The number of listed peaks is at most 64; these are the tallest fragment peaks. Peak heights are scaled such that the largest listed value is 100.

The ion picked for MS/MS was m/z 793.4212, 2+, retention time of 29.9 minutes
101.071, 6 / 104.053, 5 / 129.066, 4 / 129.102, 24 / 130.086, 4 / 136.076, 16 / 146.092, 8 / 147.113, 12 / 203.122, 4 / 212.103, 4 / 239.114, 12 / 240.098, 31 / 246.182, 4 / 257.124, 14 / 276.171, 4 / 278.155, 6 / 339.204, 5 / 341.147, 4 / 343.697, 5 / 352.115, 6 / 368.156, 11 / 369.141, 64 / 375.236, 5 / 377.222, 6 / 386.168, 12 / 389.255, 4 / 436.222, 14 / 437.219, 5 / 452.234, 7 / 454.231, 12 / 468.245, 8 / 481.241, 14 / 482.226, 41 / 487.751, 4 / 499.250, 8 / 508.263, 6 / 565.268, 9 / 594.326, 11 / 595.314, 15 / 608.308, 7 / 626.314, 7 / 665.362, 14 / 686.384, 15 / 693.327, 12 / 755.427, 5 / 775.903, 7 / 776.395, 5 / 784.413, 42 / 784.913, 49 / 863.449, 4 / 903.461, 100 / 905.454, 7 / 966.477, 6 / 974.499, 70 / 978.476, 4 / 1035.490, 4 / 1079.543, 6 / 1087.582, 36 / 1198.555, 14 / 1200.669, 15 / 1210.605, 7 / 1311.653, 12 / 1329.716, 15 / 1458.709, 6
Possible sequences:
1) QQELLAPIQESAMK, 0.99
Modified residues: none; Calculated mass: 1584.8181 Da; Explained intensity: 77%; Bonds covered: 10 of 13; Species: Cellulophaga lytica; Observed mass: 1584.828 Da; Order not shown by the fragments: P7-I8, S11-A12
What each peak is:
101.071	a1
104.053	imm M
129.102	y1-H2O
130.086	y1-NH3
147.113	y1
239.114	b2-H2O
240.098	b2-NH3
257.124	b2
278.155	y2
339.204	internal PIQ
368.156	b3-H2O
369.141	b3-NH3
386.168	b3
436.222	y4
452.234	y8^2
468.245	internal PIQE
481.241	b4-H2O
482.226	b4-NH3
487.751	y9^2
499.250	b4
565.268	y5
594.326	b5-H2O
595.314	b5-NH3
626.314	internal PIQESA
665.362	y12^2
693.327	y6
784.413	parent-H2O^2
784.913	parent-NH3^2
903.461	y8
974.499	y9
1087.582	y10
1200.669	y11
1329.716	y12

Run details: The study's record names Cellulophaga lytica and Pseudosulfitobacter pseudonitzschiae. Recorded for this sample: material: cells from agar colonies; medium: RMAR agar (1.2% agar). The protease used was trypsin. These are HCD spectra acquired on Orbitrap Exploris 480.